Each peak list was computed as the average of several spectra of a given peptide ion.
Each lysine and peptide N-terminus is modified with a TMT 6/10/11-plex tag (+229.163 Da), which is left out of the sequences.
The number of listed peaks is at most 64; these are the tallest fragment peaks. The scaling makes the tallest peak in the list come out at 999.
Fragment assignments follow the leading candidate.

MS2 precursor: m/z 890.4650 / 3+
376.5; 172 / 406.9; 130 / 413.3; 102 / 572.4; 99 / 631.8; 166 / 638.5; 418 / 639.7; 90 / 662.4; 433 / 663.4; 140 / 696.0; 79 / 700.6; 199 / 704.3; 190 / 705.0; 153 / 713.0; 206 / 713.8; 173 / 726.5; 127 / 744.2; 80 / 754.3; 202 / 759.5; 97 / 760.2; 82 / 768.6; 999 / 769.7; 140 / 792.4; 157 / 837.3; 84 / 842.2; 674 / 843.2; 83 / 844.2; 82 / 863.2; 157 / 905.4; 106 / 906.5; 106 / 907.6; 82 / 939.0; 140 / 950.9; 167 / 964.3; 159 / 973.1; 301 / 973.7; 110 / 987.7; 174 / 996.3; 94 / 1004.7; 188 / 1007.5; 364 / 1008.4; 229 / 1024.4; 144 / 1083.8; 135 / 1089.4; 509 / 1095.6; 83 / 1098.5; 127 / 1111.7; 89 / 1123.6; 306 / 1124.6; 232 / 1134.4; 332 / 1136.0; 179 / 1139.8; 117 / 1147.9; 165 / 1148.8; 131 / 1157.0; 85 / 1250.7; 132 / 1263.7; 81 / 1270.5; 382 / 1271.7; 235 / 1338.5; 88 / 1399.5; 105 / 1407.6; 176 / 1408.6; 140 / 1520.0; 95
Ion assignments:
376.5,y1
638.5,y3
639.7,y3 M+1
662.4,b4
663.4,b4 M+1
700.6,y9++
704.3,b10++
768.6,b11++
842.2,b12++
905.4,b6
973.1,b14++
987.7,y6
1004.7,y14++
1007.5,b15-H2O++
1098.5,b16++
1111.7,y16++
1123.6,b8
1124.6,b8 M+1
1134.4,y7
1147.9,b17++
1270.5,b9
1407.6,b10
1408.6,b10 M+1
Proposed peptide: FAVDQDAFFHQFVYSYVK
Confidence in the match: near certain, 99%
Mods: only the fixed ones
Formula: C124[13C]8H183N25[15N]2O32
Monoisotopic mass: 2668.3732 Da
Cleavages seen: 12 of 17
Stretches of unproven order: F1-A2, V3-D4, Q5-D6, A7-F8, V13-Y14

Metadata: The sample is from Zea mays. Fragmentation method: CID. The fragment scans are low resolution (about ±0.5 m/z).